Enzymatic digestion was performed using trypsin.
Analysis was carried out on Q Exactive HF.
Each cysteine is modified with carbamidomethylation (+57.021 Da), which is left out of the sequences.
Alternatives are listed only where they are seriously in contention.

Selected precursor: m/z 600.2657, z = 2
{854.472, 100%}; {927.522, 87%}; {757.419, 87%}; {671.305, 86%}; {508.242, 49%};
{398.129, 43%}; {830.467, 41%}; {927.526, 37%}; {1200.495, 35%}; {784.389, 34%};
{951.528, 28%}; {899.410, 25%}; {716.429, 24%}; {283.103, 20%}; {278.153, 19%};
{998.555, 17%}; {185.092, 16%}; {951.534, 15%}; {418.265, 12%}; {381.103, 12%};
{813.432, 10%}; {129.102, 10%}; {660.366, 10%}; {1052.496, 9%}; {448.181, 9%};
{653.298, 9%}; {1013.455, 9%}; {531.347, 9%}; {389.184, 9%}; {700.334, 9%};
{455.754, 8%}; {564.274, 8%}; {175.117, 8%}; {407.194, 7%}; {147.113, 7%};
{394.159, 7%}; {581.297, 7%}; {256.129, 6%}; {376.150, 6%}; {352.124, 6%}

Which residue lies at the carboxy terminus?
K, lysine.

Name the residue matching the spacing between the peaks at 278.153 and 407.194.
The step is 129.041; glutamate (E) has residue mass 129.043 and matches it.

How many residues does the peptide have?
A total of 10 residues.

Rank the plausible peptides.
EGNDLYTEMK, probability 0.99

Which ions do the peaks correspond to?
671.305 y5+, 508.242 y4+, 398.129 b4-H2O+, 784.389 y6+, 899.410 y7+, 283.103 b3-H2O+, 278.153 y2+, 129.102 y1-H2O+, 653.298 y5-H2O+, 1013.455 y8+, 389.184 y3-H2O+, 407.194 y3+, 147.113 y1+, 394.159 internal YTE, 376.150 internal YTE-H2O
Probable second peptide in the scan: TTAPNNAIASLK [z=2] - 418.265 y4+, 531.347 y5+, 716.429 y7+, 830.467 y8+, 927.522 y9+, 998.555 y10+